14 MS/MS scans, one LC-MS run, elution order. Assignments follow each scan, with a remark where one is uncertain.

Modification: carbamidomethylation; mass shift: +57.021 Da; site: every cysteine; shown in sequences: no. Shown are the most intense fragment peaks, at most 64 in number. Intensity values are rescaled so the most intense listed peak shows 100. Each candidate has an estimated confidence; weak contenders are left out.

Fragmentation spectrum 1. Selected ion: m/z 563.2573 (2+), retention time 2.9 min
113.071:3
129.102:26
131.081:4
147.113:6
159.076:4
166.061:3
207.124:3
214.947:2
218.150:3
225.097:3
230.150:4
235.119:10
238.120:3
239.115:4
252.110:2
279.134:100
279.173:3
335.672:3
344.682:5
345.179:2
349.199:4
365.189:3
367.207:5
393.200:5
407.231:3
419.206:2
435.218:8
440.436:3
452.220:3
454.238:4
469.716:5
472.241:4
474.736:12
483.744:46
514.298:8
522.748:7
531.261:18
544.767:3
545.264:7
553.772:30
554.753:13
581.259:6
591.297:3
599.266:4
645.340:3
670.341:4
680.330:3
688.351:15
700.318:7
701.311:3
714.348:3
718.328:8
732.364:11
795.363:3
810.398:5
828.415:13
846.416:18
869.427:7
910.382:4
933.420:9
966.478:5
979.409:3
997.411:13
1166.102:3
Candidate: KSDDVESM[Oxidation]AK
Conf.: 90%
Alternatives: none close
Molecular formula: C44H76N12O20S
Monoisotopic mass: 1124.5020 Da
Error: -1.7 ppm
Cleavages seen: 9 of 9
Marked peaks: 129.102 is y1-H2O; 147.113 is y1; 218.150 is y2; 365.189 is y3; 452.220 is y4; 531.261 is prec-CH4SO^2; 545.264 is b5; 554.753 is prec-NH3^2; 581.259 is y5; 680.330 is y6; 795.363 is y7; 910.382 is y8; 933.420 is y9-CH4SO; 979.409 is b9; 997.411 is y9

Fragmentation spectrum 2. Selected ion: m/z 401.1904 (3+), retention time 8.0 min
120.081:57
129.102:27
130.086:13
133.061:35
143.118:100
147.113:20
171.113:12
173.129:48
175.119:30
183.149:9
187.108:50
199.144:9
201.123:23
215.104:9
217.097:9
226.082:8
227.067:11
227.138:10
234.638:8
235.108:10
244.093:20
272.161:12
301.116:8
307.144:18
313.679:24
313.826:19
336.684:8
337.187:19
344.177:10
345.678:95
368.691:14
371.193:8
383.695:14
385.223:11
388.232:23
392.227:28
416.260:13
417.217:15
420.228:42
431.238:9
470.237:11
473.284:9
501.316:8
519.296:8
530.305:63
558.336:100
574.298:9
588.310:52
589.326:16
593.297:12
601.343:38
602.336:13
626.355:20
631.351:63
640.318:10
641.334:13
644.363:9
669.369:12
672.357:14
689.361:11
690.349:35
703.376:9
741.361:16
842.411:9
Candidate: FDPTTGDVHGR
Conf.: 90%
Alternatives: none close
Molecular formula: C51H76N16O18
Monoisotopic mass: 1200.5523 Da
Error: -2.5 ppm
Cleavages seen: 6 of 10
Marked peaks: 120.081 is imm(F); 175.119 is y1; 234.638 is y4^2; 235.108 is a2; 313.826 is y9^3; 470.237 is y9^2; 640.318 is y6; 741.361 is y7; 842.411 is y8

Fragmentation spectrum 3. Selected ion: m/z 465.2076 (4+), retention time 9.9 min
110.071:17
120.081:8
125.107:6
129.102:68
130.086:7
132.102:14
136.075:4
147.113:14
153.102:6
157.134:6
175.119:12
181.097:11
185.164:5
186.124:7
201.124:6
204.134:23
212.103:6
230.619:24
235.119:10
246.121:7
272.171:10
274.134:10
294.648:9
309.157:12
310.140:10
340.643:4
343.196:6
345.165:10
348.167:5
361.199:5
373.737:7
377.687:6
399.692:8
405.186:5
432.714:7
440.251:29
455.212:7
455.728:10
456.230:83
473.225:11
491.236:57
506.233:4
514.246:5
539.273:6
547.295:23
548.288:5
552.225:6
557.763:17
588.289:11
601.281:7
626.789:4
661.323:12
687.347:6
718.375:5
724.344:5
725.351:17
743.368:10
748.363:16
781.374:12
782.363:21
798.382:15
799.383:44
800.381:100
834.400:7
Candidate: EVHGM[Oxidation]SSSTQHNWWR
Conf.: 90%
Alternatives: none close
Molecular formula: C79H112N26O25S
Monoisotopic mass: 1856.8013 Da
Error: +0.0 ppm
Cleavages seen: 8 of 14
Species: Scophthalmus maximus
Marked peaks: 110.071 is imm(H); 175.119 is y1; 201.124 is a2; 212.103 is b4^2; 348.167 is b3-H2O; 361.199 is y2; 399.692 is y5^2; 405.186 is b4-H2O; 455.212 is y6-NH3^2; 506.233 is b5-CH4SO; 514.246 is y7^2; 552.225 is b5-H2O; 557.763 is y8^2; 601.281 is y9^2; 661.323 is y4; 798.382 is y5
Probably mixed in: HPQQPPNI/2 at m/z 465.74, with 132.102 is y1; 235.119 is b2; 343.196 is y3; 440.251 is y4; 491.236 is b4; 588.289 is b5; 799.383 is b7

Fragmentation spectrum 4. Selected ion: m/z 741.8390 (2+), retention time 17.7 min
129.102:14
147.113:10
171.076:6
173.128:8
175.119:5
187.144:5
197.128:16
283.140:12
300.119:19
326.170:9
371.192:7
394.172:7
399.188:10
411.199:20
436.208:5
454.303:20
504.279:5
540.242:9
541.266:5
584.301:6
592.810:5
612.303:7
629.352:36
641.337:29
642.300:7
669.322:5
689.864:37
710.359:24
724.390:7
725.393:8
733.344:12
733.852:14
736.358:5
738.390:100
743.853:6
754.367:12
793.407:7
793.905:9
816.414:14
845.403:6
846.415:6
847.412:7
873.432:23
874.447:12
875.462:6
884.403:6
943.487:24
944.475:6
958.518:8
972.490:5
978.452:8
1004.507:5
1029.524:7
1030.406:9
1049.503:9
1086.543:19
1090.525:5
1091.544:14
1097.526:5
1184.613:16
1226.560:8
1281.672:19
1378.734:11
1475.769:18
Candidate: SASM[Oxidation]SEEQLSELR
Conf.: 70%
Alternatives: KRDESDAGLCGM[Oxidation]K (10%)
Another sequence also explains some of the peaks.
Marked peaks (first sequence): 175.119 is y1; 504.279 is y4; 874.447 is y7; 1090.525 is y9

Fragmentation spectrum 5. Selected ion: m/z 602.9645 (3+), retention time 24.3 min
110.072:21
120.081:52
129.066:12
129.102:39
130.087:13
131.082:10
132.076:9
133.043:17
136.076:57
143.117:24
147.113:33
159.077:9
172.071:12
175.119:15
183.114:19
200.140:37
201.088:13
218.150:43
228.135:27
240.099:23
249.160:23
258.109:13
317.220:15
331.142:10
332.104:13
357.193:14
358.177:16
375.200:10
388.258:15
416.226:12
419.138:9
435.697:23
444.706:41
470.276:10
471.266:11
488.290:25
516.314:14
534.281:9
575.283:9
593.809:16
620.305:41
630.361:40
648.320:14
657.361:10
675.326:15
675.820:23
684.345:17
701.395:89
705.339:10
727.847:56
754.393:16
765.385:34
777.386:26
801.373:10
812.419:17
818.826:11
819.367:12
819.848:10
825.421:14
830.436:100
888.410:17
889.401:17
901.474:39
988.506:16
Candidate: QVFLCGNSAEANQAVAK
Conf.: 99%
Alternatives: none close
Molecular formula: C76H123N23O26S
Monoisotopic mass: 1805.8730 Da
Error: -0.8 ppm
Cleavages seen: 15 of 16
Marked peaks: 120.081 is imm(F); 129.102 is y1-H2O; 130.087 is y1-NH3; 131.082 is internal SA-CO; 133.043 is imm(C(cam)); 147.113 is y1; 159.077 is internal SA; 172.071 is internal GN; 200.140 is a2; 201.088 is internal AE; 218.150 is y2; 228.135 is b2; 317.220 is y3; 331.142 is internal LCG; 332.104 is internal CGN; 357.193 is b3-H2O; 358.177 is b3-NH3; 375.200 is b3; 388.258 is y4; 419.138 is internal CGNS; 470.276 is b4-H2O; 471.266 is b4-NH3; 488.290 is b4; 516.314 is y5; 630.361 is y6; 648.320 is b5; 701.395 is y7; 705.339 is b6; 801.373 is b7-H2O; 812.419 is y8-H2O; 830.436 is y8; 888.410 is b8-H2O; 901.474 is y9; 988.506 is y10

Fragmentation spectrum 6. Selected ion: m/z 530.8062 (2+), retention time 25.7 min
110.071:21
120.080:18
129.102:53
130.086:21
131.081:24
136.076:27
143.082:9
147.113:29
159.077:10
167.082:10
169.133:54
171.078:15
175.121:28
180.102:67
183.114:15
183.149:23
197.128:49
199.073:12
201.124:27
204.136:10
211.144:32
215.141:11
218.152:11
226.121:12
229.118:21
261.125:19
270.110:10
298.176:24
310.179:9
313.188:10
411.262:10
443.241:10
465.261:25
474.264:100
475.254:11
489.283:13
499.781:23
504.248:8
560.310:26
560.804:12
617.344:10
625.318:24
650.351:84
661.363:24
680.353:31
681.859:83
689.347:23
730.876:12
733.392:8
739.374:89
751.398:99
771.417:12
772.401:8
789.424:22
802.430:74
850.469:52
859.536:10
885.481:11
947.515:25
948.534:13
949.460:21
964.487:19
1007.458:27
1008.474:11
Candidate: LPVTPGSVYK
Conf.: 99%
Alternatives: none close
Molecular formula: C50H81N11O14
Monoisotopic mass: 1059.5964 Da
Error: +1.3 ppm
Cleavages seen: 6 of 9
Marked peaks: 129.102 is y1-H2O; 130.086 is y1-NH3; 136.076 is imm(Y); 147.113 is y1; 183.149 is a2; 211.144 is b2; 298.176 is internal PVT; 310.179 is y2; 411.262 is b4; 465.261 is y9-H2O^2; 474.264 is y9^2; 504.248 is internal PGSVY; 650.351 is y6; 733.392 is y7-H2O; 751.398 is y7; 850.469 is y8; 947.515 is y9

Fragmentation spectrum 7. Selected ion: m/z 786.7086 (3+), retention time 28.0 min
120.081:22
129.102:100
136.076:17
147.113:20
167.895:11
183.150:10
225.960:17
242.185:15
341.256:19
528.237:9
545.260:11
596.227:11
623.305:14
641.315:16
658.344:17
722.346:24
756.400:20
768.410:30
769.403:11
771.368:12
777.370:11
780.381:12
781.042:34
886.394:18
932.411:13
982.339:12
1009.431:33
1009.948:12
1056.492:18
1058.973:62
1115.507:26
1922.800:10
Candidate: KIVSSGDKDQDEGLDFNEFSK
Conf.: 90%
Alternatives: none close
Molecular formula: C101H156N26O39
Monoisotopic mass: 2357.1023 Da
Error: +0.7 ppm
Cleavages seen: 7 of 20
Marked peaks: 120.081 is imm(F); 129.102 is y1-H2O; 147.113 is y1; 242.185 is b2; 341.256 is b3; 771.368 is y6; 781.042 is prec-NH3^3; 886.394 is y7; 1009.431 is y18^2; 1056.492 is y9; 1058.973 is y19^2; 1115.507 is y20^2

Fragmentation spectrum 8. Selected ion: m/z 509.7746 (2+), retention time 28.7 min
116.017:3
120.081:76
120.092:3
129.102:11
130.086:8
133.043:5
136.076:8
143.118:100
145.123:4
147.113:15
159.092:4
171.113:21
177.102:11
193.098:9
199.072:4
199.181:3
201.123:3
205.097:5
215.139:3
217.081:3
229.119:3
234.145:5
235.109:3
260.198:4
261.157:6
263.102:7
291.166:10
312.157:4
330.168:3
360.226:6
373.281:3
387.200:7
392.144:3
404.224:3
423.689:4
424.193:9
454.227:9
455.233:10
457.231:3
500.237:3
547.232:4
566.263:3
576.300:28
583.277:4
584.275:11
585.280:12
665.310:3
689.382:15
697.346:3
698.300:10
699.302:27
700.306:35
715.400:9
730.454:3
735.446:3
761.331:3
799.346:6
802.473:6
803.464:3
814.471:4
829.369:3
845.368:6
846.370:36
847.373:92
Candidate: ESLLSEVGGK
Conf.: 90%
Alternatives: none close
Molecular formula: C43H75N11O17
Monoisotopic mass: 1017.5342 Da
Error: +0.4 ppm
Cleavages seen: 6 of 9
Marked peaks: 129.102 is y1-H2O; 130.086 is y1-NH3; 147.113 is y1; 199.072 is b2-H2O; 217.081 is b2; 261.157 is y3; 312.157 is b3-H2O; 330.168 is b3; 360.226 is y4; 576.300 is y6; 689.382 is y7; 802.473 is y8
Probably mixed in: GLFDEYGSK/2 at m/z 508.24, with 171.113 is b2; 234.145 is y2; 291.166 is y3; 583.277 is y5; 698.300 is y6; 845.368 is y7

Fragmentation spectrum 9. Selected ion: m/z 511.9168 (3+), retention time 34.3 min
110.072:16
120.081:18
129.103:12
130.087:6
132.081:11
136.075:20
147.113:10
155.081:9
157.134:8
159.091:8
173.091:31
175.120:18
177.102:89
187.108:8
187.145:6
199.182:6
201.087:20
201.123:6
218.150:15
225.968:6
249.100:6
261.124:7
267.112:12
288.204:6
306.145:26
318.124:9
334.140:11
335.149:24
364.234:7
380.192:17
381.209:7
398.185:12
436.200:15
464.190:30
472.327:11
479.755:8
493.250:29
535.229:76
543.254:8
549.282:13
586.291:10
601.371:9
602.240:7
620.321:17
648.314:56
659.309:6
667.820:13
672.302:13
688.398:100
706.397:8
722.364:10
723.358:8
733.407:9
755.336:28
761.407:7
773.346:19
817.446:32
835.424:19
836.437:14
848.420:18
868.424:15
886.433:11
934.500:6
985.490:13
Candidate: EHLYETLLAECR
Conf.: 99%
Alternatives: none close
Molecular formula: C66H104N18O22S
Monoisotopic mass: 1532.7293 Da
Error: -0.5 ppm
Cleavages seen: 10 of 11
Marked peaks: 110.072 is imm(H); 136.075 is imm(Y); 175.120 is y1; 249.100 is b2-H2O; 267.112 is b2; 318.124 is y2-NH3; 335.149 is y2; 380.192 is b3; 381.209 is y6^2; 464.190 is y3; 535.229 is y4; 543.254 is b4; 648.314 is y5; 672.302 is b5; 755.336 is b6-H2O; 761.407 is y6; 773.346 is b6; 868.424 is b7-H2O; 886.433 is b7
Probably mixed in: AEYWHDIALTCR/3 at m/z 512.24, with 201.087 is b2; 436.200 is y3; 549.282 is y4; 620.321 is y5; 733.407 is y6; 985.490 is y8

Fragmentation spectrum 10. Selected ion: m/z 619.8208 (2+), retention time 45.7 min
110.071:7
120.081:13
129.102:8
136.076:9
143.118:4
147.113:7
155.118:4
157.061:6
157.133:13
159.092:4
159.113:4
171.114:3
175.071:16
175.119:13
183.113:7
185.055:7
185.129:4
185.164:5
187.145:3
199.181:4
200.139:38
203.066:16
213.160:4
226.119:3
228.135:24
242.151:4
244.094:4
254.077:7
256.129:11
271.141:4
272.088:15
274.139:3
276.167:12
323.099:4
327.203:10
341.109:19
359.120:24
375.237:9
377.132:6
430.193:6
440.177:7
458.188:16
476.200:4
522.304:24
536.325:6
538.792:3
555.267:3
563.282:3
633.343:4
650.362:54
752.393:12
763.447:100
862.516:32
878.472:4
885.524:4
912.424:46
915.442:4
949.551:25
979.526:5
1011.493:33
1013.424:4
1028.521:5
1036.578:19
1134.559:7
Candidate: DSSSVIQFVTR
Conf.: 99%
Alternatives: none close
Molecular formula: C53H87N15O19
Monoisotopic mass: 1237.6303 Da
Error: -2.6 ppm
Cleavages seen: 9 of 10
Marked peaks: 120.081 is imm(F); 175.071 is a2; 175.119 is y1; 185.055 is b2-H2O; 185.164 is internal VI-CO; 203.066 is b2; 213.160 is internal VI; 242.151 is internal IQ; 256.129 is internal SSV-H2O; 272.088 is b3-H2O; 274.139 is internal SSV; 276.167 is y2; 359.120 is b4-H2O; 375.237 is y3; 377.132 is b4; 458.188 is b5-H2O; 476.200 is b5; 522.304 is y4; 650.362 is y5; 763.447 is y6; 862.516 is y7; 949.551 is y8; 1036.578 is y9
Probably mixed in: NLVCTDLFTR/2 at m/z 619.82, with 228.135 is b2; 327.203 is b3; 752.393 is y6; 912.424 is y7; 1011.493 is y8

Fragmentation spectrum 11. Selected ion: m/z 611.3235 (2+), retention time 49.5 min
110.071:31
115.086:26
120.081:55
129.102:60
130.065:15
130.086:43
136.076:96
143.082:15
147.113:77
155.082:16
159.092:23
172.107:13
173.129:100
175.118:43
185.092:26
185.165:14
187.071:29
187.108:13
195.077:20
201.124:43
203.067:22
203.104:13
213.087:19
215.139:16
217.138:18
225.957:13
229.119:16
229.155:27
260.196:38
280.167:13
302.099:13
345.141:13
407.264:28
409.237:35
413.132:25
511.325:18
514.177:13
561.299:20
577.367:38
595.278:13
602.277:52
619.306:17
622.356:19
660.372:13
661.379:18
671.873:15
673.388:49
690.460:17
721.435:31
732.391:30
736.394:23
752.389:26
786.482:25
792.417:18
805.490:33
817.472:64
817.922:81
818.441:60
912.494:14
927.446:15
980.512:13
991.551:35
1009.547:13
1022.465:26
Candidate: ETGEDLGIFIK
Conf.: 99%
Alternatives: none close
Molecular formula: C55H88N12O19
Monoisotopic mass: 1220.6289 Da
Error: +2.9 ppm
Cleavages seen: 7 of 10
Marked peaks: 120.081 is imm(F); 129.102 is y1-H2O; 130.086 is y1-NH3; 147.113 is y1; 203.104 is a2; 213.087 is b2-H2O; 260.196 is y2; 302.099 is internal GED; 407.264 is y3; 514.177 is b5-H2O; 577.367 is y5; 690.460 is y6; 805.490 is y7; 991.551 is y9

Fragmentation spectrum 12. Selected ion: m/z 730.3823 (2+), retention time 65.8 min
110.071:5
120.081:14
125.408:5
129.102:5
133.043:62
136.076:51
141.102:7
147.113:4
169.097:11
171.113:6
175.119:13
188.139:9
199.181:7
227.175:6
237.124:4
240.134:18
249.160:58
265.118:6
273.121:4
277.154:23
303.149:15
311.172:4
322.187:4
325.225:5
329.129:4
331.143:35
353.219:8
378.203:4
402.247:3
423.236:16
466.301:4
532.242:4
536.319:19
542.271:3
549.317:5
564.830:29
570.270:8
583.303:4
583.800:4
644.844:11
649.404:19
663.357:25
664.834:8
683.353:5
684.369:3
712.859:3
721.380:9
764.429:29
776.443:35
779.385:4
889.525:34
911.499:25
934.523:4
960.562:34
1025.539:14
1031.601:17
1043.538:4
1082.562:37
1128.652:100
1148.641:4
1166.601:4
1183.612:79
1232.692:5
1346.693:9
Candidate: LYTGNFDIITFR
Conf.: 99%
Alternatives: none close
Molecular formula: C69H102N16O19
Monoisotopic mass: 1458.7507 Da
Error: -0.5 ppm
Cleavages seen: 10 of 11
Marked peaks: 120.081 is imm(F); 136.076 is imm(Y); 175.119 is y1; 199.181 is internal II-CO; 227.175 is internal II; 237.124 is internal YT-CO; 249.160 is a2; 265.118 is internal YT; 273.121 is internal TGN; 277.154 is b2; 322.187 is y2; 378.203 is b3; 423.236 is y3; 532.242 is b5-NH3; 536.319 is y4; 583.303 is y10-H2O^2; 583.800 is y10-NH3^2; 649.404 is y5; 664.834 is y11-H2O^2; 721.380 is prec-H2O^2; 764.429 is y6; 911.499 is y7; 1025.539 is y8; 1082.562 is y9; 1183.612 is y10

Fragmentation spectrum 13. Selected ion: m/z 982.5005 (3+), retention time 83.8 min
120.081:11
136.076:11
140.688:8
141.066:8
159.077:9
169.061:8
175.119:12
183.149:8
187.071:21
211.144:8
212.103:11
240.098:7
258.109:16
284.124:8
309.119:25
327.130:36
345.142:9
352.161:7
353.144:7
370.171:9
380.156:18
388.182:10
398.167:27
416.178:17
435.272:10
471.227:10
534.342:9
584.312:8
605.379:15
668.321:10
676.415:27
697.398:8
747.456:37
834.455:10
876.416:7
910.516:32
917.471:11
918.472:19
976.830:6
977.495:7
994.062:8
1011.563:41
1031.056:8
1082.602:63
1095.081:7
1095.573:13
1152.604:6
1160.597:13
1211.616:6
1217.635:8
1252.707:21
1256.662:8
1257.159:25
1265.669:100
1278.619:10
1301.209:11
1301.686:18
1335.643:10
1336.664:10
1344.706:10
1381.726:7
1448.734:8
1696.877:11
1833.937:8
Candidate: EGASAPLMELLHSNNEGIATYAAAVLFR
Conf.: 99%
Alternatives: none close
Molecular formula: C130H205N35O41S
Monoisotopic mass: 2944.4753 Da
Error: +1.5 ppm
Cleavages seen: 19 of 27
Marked peaks: 120.081 is imm(F); 136.076 is imm(Y); 159.077 is a2; 169.061 is b2-H2O; 175.119 is y1; 183.149 is internal PL-CO; 187.071 is b2; 211.144 is internal PL; 240.098 is b3-H2O; 258.109 is b3; 327.130 is b4-H2O; 345.142 is b4; 388.182 is a5; 398.167 is b5-H2O; 416.178 is b5; 435.272 is y3; 471.227 is internal PLME; 534.342 is y4; 584.312 is internal PLMEL; 605.379 is y5; 676.415 is y6; 697.398 is internal PLMELL; 747.456 is y7; 910.516 is y8; 917.471 is y17^2; 976.830 is prec-NH3^3; 1011.563 is y9; 1082.602 is y10; 1095.081 is y20^2; 1160.597 is y21^2; 1252.707 is y12; 1256.662 is y23-H2O^2; 1257.159 is y23-NH3^2; 1265.669 is y23^2; 1336.664 is b13; 1344.706 is y25^2; 1696.877 is y16; 1833.937 is y17

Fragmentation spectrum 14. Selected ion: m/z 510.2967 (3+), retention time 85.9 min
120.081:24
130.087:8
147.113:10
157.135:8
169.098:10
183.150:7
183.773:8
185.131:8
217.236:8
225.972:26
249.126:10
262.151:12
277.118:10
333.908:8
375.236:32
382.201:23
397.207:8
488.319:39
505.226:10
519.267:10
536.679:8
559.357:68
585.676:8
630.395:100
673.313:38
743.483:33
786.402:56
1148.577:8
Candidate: FEIDPALIAAIISR
Conf.: 99%
Alternatives: none close
Molecular formula: C71H117N17O20
Monoisotopic mass: 1527.8661 Da
Error: +1.4 ppm
Cleavages seen: 9 of 13
Marked peaks: 120.081 is imm(F); 169.098 is internal PA; 249.126 is a2; 262.151 is y2; 277.118 is b2; 375.236 is y3; 397.207 is internal IDPA; 488.319 is y4; 505.226 is b4; 559.357 is y5; 630.395 is y6; 673.313 is b6; 743.483 is y7; 786.402 is b7

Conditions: The sample is from Scophthalmus maximus. The sample: material: liver lipid droplets; time: 48 hours post-injection; treatment: PBS injection (control). Peptides were produced with trypsin as the protease. Measured on Q Exactive HF (HCD).